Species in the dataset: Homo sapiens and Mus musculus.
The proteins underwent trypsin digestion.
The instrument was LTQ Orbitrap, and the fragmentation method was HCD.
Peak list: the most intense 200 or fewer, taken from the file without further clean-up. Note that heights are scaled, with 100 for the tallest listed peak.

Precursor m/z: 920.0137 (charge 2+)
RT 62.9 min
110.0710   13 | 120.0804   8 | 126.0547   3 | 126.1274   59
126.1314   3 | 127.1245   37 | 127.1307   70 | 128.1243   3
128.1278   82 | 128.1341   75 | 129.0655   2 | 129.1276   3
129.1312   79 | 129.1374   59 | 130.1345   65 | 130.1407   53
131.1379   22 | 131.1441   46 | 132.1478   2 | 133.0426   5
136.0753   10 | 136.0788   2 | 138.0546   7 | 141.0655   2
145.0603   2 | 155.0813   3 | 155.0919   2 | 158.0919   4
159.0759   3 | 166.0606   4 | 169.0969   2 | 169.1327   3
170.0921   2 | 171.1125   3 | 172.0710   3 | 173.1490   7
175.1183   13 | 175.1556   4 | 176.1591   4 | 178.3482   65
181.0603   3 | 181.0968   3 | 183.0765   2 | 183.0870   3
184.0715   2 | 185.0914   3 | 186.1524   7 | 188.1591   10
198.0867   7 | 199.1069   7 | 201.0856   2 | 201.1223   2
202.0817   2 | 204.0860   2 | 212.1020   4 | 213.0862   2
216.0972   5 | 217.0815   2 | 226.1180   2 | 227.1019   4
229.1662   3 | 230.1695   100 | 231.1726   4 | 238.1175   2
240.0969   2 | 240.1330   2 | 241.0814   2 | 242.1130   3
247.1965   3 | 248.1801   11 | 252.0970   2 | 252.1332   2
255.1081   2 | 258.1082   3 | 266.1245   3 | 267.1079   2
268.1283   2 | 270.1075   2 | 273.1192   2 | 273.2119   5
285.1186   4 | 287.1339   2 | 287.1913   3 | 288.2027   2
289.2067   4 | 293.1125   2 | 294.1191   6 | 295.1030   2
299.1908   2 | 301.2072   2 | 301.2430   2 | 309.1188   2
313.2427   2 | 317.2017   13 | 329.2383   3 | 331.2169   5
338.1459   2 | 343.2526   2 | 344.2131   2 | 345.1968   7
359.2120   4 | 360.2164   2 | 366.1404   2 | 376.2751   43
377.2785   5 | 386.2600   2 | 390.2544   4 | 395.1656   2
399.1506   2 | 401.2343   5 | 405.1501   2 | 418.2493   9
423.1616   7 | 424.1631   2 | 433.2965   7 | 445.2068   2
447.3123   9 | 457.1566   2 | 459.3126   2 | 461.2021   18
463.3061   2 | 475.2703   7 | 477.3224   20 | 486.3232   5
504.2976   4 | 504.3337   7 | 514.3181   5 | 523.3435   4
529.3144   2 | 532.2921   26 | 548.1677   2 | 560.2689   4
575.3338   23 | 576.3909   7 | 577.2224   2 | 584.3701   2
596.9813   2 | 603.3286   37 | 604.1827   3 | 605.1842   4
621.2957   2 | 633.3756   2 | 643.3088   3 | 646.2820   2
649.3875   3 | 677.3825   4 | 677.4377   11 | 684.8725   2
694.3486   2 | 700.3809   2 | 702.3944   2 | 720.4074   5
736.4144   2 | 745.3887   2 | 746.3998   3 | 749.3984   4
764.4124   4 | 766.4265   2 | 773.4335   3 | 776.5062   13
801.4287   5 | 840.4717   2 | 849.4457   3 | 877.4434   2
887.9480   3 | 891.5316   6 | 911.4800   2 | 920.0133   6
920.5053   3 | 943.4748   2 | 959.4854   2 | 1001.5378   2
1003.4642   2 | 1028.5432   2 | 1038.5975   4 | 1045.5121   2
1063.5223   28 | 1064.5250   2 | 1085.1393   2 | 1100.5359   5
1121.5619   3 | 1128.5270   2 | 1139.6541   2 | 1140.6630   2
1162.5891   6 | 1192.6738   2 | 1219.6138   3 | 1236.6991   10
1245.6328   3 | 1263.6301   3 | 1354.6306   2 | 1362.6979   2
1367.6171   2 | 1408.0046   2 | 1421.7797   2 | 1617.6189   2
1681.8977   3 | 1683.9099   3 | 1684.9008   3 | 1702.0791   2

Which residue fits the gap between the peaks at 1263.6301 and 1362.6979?
The gap is 99.0678, which matches valine (V), residue mass 99.0684.

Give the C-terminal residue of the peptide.
The residue is lysine (K).

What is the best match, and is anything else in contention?
[TMT6plex]-STGGAPTFN[Deamidated]VTVTK[TMT6plex] (0.99)

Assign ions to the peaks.
376.2751 (y1), 477.3224 (y2), 576.3909 (y3), 677.4377 (y4), 776.5062 (y5), 891.5316 (y6), 1038.5975 (y7), 1139.6541 (y8), 1236.6991 (y9), 1421.7797 (y12), 317.2017 (b1), 418.2493 (b2), 475.2703 (b3), 532.2921 (b4), 603.3286 (b5), 700.3809 (b6), 801.4287 (b7), 1063.5223 (b9), 1162.5891 (b10), 1263.6301 (b11), 1362.6979 (b12), 459.3126 (y2-18), 702.3944 (y12-18^2), 1045.5121 (b9-18), 1245.6328 (b11-18), 289.2067 (a1), 390.2544 (a2), 504.2976 (a4), 575.3338 (a5), 773.4335 (a7), 920.0133 (p^2), 198.0867 (int. TGG-18), 216.0972 (int. TGG), 226.1180 (int. GAP), 287.1339 (int. TGGA), 461.2021 (int. PTFN[Deamidated]), 560.2689 (int. PTFN[Deamidated]V), 120.0804 (Imm-F), 230.1695 (tag ion), 126.1274 (reporter), 126.1314 (reporter), 127.1245 (reporter), 127.1307 (reporter), 128.1243 (reporter), 128.1278 (reporter), 128.1341 (reporter), 129.1276 (reporter), 129.1312 (reporter), 129.1374 (reporter), 130.1345 (reporter), 130.1407 (reporter), 131.1379 (reporter), 131.1441 (reporter), 132.1478 (reporter 13C), 231.1726 (tag ion 13C), 377.2785 (y1 13C), 1064.5250 (b9 13C), 1140.6630 (y8 13C)